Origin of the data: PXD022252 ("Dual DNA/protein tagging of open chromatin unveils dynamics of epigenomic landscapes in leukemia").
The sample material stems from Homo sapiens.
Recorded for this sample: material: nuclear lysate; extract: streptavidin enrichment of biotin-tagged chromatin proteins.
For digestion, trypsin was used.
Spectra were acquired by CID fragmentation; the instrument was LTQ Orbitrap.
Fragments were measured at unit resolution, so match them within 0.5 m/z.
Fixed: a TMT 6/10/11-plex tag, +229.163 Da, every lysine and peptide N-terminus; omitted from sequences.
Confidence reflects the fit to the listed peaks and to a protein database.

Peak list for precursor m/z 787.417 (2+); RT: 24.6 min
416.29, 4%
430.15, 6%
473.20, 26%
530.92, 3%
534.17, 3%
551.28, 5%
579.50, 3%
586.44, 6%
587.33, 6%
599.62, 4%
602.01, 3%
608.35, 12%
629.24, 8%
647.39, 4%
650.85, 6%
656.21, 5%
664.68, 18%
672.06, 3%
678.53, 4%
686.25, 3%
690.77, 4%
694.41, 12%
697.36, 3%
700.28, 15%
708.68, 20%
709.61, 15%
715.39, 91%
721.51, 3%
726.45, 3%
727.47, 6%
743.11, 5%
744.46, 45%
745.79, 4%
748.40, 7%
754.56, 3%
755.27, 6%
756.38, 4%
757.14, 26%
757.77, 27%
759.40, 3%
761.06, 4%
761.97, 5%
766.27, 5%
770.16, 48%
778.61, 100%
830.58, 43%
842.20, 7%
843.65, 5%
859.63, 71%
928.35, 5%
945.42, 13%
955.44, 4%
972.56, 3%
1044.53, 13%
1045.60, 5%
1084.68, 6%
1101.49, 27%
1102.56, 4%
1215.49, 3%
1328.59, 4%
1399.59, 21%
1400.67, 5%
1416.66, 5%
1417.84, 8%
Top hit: WGRDDIENIAR
Assignment confidence: firm
Modified residues: only the fixed ones; Elemental formula: C65[13C]4H109N20[15N]O21; Theoretical neutral mass: 1572.8211 Da; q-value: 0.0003; Protein: SWI/SNF-related matrix-associated actin-dependent regulator of chromatin subfamily A member 5 (SMARCA5, O60264); Residues: 860-870
Annotated peaks: b1 = 416.29; y4 or b2 = 473.20; b8(2+) = 608.35; b3 = 629.24; y6-18 = 697.36; b10(2+) = 700.28; y6 = 715.39; b4-18 = 726.45; b4 = 744.46; prec-18(2+) = 778.61; y7 = 830.58; y8-17 = 928.35; y8 = 945.42; b6-17 = 955.44; b6 = 972.56; y9 or b7 = 1101.49; b8 = 1215.49; b9 = 1328.59; b10 = 1399.59; b10 M+1 = 1400.67